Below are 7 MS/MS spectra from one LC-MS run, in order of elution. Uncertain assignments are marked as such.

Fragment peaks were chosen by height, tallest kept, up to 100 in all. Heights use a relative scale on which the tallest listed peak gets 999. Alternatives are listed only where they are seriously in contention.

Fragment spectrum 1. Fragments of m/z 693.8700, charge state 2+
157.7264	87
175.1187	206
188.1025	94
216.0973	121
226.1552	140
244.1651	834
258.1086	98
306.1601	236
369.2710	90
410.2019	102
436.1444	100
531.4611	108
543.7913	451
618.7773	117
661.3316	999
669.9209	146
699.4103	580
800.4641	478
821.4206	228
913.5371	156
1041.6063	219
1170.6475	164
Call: NTEQLTPAIRDK picked at isotope +1
Posterior probability: 0.90
Could also be: none
Measured neutral mass: 1385.725 Da (M+1 peak)
Peak annotations: 699.4103 = y6, 800.4641 = y7 +T, 913.5371 = y8 +L, 1041.6063 = y9 +Q, 1170.6475 = y10 +E, 216.0973 = b2 +NT, 188.1025 = a2

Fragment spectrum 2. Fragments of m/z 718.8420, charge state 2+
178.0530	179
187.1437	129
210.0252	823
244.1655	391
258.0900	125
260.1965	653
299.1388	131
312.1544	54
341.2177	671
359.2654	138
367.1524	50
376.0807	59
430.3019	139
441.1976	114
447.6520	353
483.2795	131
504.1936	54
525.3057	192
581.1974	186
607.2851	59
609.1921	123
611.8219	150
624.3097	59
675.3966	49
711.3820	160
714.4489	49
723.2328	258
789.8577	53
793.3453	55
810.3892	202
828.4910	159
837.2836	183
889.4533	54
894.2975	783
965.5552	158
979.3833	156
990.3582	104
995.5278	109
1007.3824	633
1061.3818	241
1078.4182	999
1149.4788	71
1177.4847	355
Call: C[Pyro-carbamidomethyl]APC[Carbamidomethyl]HNNGLAVLK
Posterior probability: 0.75
Could also be: none
Measured neutral mass: 1435.669 Da
Peak annotations: 260.1965 = y2 +LK, 359.2654 = y3 +V, 430.3019 = y4 +A, 714.4489 = y7 +NGL, 828.4910 = y8 +N, 965.5552 = y9 +H, 483.2795 = y9^2+, 611.8219 = y11^2+ +PC[Carbamidomethyl], 609.1921 = b5, 723.2328 = b6 +N, 837.2836 = b7 +N, 894.2975 = b8 +G, 447.6520 = b8^2+, 1007.3824 = b9 +L, 504.1936 = b9^2+, 1078.4182 = b10 +A, 1177.4847 = b11 +V, 990.3582 = b9-NH3, 1061.3818 = b10-NH3, 581.1974 = a5, 979.3833 = a9, 258.0900 = internal PC[Carbamidomethyl], 341.2177 = internal GLAV

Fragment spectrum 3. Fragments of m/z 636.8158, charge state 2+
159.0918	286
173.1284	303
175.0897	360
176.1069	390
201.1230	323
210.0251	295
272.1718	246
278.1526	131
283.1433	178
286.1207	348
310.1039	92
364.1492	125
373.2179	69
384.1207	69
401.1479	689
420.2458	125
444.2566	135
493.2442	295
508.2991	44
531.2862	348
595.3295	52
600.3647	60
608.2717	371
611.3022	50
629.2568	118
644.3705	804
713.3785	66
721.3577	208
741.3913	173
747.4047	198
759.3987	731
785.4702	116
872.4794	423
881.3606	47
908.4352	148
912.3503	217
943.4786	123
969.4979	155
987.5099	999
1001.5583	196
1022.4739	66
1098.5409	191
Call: [Delta:H(2)C(2)]-MQDIDLSATPR
Posterior probability: 0.85
Could also be: none
Error: -0.7 ppm
Protein's organism: Salmo salar
Measured neutral mass: 1271.617 Da
Peak annotations: 272.1718 = y2 +PR, 373.2179 = y3 +T, 444.2566 = y4 +A, 531.2862 = y5 +S, 644.3705 = y6 +L, 759.3987 = y7 +D, 872.4794 = y8 +I, 987.5099 = y9 +D, 286.1207 = b2 +[Delta:H(2)C(2)]-MQ, 401.1479 = b3 +D, 629.2568 = b5 +ID, 741.3913 = y7-H2O, 969.4979 = y9-H2O, 1098.5409 = y10-NH3, 384.1207 = b3-NH3, 173.1284 = internal LS-CO, 201.1230 = internal LS

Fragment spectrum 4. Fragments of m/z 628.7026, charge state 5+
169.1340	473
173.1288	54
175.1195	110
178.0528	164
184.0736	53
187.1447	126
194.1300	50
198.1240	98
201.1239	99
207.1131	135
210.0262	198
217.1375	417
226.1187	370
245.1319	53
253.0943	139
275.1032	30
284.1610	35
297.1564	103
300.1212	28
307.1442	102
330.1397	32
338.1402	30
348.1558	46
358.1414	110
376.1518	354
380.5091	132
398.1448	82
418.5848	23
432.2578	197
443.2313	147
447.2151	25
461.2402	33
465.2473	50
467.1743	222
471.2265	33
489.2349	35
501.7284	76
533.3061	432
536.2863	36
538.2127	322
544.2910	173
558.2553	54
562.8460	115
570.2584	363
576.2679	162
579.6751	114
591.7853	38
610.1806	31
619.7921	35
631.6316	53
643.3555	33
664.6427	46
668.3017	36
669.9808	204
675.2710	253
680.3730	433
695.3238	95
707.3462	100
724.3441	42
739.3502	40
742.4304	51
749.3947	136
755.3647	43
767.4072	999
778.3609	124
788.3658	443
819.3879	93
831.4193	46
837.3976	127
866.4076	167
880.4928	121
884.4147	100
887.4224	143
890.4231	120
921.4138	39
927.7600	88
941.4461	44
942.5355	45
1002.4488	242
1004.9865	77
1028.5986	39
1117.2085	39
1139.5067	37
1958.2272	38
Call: ARDGEGVVTEVSYQC[Carbamidomethyl]NLDYTLSFTGSIR picked at isotope +2
Posterior probability: 0.70
Could also be: ARDGEGVVTEVSYQC[Carbamidomethyl]N[Deamidated]LDYTLSFTGSIR picked at isotope +1 - 0.15
Either deamidation, or the instrument picked a heavier isotope.
Protein's organism: Salmo salar
Measured neutral mass: 3138.477 Da (M+2 peak)
Peak annotations (top candidate): 175.1195 = y1 +R, 432.2578 = y4 +GSI, 533.3061 = y5 +T, 680.3730 = y6 +F, 767.4072 = y7 +S, 880.4928 = y8 +L, 443.2313 = b9^2+, 749.3947 = y7-H2O, 668.3017 = b7-NH3

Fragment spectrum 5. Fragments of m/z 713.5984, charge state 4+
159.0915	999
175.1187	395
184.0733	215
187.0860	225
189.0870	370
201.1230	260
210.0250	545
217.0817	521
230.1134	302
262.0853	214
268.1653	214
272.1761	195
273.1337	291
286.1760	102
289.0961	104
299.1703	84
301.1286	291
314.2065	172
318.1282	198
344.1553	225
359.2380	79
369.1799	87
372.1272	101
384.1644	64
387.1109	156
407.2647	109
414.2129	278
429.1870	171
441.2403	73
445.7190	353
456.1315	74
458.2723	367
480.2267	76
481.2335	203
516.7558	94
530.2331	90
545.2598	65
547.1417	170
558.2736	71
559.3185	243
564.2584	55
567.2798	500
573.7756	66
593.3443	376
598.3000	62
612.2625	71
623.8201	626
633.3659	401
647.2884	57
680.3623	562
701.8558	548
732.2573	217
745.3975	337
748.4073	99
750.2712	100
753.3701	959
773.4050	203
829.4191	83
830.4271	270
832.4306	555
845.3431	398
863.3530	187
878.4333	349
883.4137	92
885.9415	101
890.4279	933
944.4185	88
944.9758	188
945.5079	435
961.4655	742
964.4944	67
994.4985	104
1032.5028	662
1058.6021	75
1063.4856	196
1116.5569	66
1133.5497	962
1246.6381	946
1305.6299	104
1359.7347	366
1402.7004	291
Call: SETC[Carbamidomethyl]QGSIVTQNWILTAAHC[Carbamidomethyl]FSAIR picked at isotope +1
Posterior probability: 0.99
Could also be: none
Protein's organism: Salmo salar
Measured neutral mass: 2850.364 Da (M+1 peak)
Peak annotations: 175.1187 = y1 +R, 359.2380 = y3 +AI, 593.3443 = y5 +FS, 753.3701 = y6 +C[Carbamidomethyl], 890.4279 = y7 +H, 445.7190 = y7^2+, 961.4655 = y8 +A, 481.2335 = y8^2+, 1032.5028 = y9 +A, 516.7558 = y9^2+, 1133.5497 = y10 +T, 567.2798 = y10^2+, 1246.6381 = y11 +L, 623.8201 = y11^2+, 680.3623 = y12^2+ +I, 773.4050 = y13^2+ +W, 830.4271 = y14^2+ +N, 944.9758 = y16^2+ +TQ, 217.0817 = b2 +SE, 318.1282 = b3 +T, 750.2712 = b7, 863.3530 = b8 +I, 558.2736 = y10-H2O^2+, 885.9415 = y15-NH3^2+, 732.2573 = b7-H2O, 845.3431 = b8-H2O, 944.4185 = b9-H2O, 189.0870 = a2, 201.1230 = internal SI, 230.1134 = internal TQ, 262.0853 = internal TC[Carbamidomethyl], 268.1653 = internal LTA-H2O, 273.1337 = internal NW-CO, 286.1760 = internal LTA, 289.0961 = internal C[Carbamidomethyl]Q, 301.1286 = internal NW, 314.2065 = internal IVT, 344.1553 = internal TQN, 414.2129 = internal NWI, 429.1870 = internal QNW, 530.2331 = internal TQNW, 159.0915 = imm W

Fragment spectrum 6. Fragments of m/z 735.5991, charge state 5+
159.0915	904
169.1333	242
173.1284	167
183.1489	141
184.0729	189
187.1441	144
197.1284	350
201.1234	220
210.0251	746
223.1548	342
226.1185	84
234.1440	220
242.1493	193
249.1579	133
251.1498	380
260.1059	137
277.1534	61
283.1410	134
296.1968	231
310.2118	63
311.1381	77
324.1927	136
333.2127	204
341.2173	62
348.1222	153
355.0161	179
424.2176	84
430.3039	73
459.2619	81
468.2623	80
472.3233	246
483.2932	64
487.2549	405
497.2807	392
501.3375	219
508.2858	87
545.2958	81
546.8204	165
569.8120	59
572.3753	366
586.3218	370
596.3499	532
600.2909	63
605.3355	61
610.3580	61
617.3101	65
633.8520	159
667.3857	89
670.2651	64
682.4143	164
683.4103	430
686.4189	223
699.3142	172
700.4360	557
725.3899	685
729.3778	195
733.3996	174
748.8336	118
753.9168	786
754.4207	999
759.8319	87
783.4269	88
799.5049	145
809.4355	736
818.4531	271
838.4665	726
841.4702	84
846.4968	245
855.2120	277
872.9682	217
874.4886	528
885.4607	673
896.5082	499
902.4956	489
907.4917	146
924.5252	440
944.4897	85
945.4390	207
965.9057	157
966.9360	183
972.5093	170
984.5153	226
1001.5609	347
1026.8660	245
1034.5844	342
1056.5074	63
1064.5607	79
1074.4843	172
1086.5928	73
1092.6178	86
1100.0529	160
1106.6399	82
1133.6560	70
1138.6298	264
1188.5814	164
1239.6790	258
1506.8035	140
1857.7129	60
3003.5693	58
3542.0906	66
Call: HITVGPAGIWGVNKDYAIYKYVAGNWVQAAGLLK picked at isotope +1
Posterior probability: 0.70
Could also be: HITVGPAGIWGVN[Deamidated]KDYAIYKYVAGNWVQAAGLLK - 0.15
Either deamidation, or the instrument picked a heavier isotope.
Measured neutral mass: 3672.959 Da (M+1 peak)
Peak annotations (top candidate): 187.1441 = y3^2+ +LLK, 430.3039 = y4 +G, 501.3375 = y5 +A, 572.3753 = y6 +A, 700.4360 = y7 +Q, 799.5049 = y8 +V, 251.1498 = b2 +HI, 508.2858 = b5 +TVG, 605.3355 = b6 +P, 733.3996 = b8 +AG, 545.2958 = b11^2+ +IWG, 683.4103 = y7-NH3, 223.1548 = a2, 159.0915 = imm W

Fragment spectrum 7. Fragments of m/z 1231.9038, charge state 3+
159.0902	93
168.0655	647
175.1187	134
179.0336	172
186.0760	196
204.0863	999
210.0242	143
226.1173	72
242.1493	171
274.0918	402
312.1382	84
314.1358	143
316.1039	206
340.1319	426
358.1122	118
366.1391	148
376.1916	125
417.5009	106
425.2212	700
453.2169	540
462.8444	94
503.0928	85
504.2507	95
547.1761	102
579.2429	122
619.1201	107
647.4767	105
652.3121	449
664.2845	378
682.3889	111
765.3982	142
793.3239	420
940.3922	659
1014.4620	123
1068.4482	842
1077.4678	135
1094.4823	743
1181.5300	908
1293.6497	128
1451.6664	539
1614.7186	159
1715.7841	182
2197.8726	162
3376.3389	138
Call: C[Pyro-carbamidomethyl]PVIQANDNVVVIGNSEDATYGNVIQFEC[Carbamidomethyl]QSNR
Posterior probability: 0.40
Could also be: none
Measured neutral mass: 3692.690 Da
Peak annotations: 175.1187 = y1 +R, 376.1916 = y3 +SN, 504.2507 = y4 +Q, 664.2845 = y5 +C[Carbamidomethyl], 793.3239 = y6 +E, 940.3922 = y7 +F, 1068.4482 = y8 +Q, 1181.5300 = y9 +I, 1451.6664 = y12 +GNV, 1614.7186 = y13 +Y, 1715.7841 = y14 +T, 340.1319 = b3 +C[Pyro-carbamidomethyl]PV, 453.2169 = b4 +I, 652.3121 = b6 +QA, 1094.4823 = b10, 1077.4678 = b10-NH3, 312.1382 = a3, 425.2212 = a4, 242.1493 = internal IQ

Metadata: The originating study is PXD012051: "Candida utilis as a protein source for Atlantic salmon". Organism of origin: Salmo salar. The sample: material: blood plasma. Digested with trypsin. Measured on Q Exactive.